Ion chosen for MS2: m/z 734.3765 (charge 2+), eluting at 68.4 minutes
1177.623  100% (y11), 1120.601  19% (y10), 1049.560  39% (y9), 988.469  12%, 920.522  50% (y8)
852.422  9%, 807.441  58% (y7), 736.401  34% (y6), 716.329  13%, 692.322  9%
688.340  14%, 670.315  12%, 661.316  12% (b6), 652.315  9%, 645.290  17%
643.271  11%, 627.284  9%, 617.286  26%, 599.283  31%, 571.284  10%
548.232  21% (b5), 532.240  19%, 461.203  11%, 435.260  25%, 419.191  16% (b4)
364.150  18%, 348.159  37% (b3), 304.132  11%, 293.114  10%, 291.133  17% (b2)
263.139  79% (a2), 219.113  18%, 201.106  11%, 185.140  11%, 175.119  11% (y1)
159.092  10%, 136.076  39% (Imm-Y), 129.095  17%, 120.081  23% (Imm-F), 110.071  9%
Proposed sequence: [+26.0157]-TYGAELASVDFLR 85%
Modifications: an acetaldehyde adduct on the N-terminus
Calculated monoisotopic mass: 1466.7405 Da
Mass error: -1.4 ppm
Explained intensity: 61%
Bonds covered: 7 of 12
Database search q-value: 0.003
Precursor neutral mass: 1466.738 Da
Residues the ladder does not order: T1-Y2, S8-L12

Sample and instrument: Digestion protease: trypsin.